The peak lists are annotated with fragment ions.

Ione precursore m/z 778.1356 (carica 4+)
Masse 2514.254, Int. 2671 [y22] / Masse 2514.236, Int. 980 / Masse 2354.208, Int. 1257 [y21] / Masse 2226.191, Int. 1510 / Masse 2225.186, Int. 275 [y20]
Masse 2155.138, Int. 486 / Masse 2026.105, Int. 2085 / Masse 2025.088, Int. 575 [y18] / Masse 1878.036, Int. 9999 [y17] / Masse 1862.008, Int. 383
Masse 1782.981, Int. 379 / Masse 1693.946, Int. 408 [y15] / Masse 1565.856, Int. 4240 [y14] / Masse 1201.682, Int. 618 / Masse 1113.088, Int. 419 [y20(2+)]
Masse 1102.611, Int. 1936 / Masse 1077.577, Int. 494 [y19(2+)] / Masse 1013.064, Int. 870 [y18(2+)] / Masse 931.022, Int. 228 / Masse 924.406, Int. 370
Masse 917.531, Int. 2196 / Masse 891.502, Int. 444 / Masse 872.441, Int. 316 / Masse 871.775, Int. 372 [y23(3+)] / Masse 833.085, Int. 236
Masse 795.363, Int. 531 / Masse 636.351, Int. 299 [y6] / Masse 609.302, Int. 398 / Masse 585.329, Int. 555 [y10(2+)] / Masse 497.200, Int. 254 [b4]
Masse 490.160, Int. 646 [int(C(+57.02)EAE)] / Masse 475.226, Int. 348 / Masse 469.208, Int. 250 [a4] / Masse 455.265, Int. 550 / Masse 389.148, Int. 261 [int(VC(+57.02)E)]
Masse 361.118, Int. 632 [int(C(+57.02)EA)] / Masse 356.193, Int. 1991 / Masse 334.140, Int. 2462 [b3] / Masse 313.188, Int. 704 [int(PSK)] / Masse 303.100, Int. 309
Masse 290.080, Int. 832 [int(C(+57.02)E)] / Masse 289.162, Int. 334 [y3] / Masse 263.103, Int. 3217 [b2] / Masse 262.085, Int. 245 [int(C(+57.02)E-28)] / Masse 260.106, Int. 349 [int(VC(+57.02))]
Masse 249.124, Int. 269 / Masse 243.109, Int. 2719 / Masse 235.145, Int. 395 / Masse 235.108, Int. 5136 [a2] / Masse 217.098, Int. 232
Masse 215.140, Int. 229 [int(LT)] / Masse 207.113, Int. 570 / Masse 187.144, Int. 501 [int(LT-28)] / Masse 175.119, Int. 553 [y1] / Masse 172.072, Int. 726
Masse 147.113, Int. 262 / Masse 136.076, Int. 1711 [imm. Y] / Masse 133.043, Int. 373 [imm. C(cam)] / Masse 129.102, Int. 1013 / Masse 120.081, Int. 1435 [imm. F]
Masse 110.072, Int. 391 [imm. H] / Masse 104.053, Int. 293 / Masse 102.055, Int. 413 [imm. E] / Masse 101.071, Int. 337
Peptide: DFAYVC(+57.02)EAEFPSKPVAEYLTRPHLGGR
Confidence: 99%
Other possibilities: nothing close
Formula: C141H209N37O41S
Theoretical neutral mass: 3108.5127 Da
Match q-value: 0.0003
Order taken from the database: D1-F2, P11-S12, P14-E17, Y18-R21, P22-L24

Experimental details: Organism(s): Homo sapiens. Conditions of this sample: strain: MCF7; material: whole cell lysate; extract: affinity pull-down on immobilised UNC0965 (biotinylated UNC0638). For digestion, trypsin was used. Measurements were performed with Q Exactive as the instrument. The peak lists were processed by MaxQuant, which moves fragments of known charge to their 1+ m/z.